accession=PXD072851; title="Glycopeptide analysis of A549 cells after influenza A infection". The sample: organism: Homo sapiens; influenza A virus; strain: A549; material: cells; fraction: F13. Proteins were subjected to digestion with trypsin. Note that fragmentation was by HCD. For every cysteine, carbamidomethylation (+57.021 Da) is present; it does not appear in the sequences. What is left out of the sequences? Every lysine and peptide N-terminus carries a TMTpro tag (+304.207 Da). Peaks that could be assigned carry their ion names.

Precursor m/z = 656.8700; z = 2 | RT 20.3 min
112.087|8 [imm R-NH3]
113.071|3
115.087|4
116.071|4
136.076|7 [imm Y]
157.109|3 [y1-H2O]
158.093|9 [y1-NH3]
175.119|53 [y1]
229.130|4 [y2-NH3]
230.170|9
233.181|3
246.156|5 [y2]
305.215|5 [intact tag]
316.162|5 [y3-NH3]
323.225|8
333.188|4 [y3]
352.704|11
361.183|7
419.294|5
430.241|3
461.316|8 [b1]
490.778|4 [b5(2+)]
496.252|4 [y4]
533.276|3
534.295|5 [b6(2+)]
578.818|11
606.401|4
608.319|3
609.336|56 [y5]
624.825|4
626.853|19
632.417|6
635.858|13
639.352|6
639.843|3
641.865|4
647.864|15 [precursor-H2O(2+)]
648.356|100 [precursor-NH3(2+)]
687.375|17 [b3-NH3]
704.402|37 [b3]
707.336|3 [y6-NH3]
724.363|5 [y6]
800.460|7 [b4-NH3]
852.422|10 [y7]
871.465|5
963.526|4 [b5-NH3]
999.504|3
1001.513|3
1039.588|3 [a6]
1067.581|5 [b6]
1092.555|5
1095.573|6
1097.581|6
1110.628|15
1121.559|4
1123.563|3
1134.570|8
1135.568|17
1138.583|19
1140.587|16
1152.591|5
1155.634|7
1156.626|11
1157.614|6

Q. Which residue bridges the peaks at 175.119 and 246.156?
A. Measured gap 71.037 versus residue mass 71.037: a match to alanine (A).

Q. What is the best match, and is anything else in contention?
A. RQDLYSAR
Conf.: near certain, 99%

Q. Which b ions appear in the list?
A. b1, b3, b5 and b6.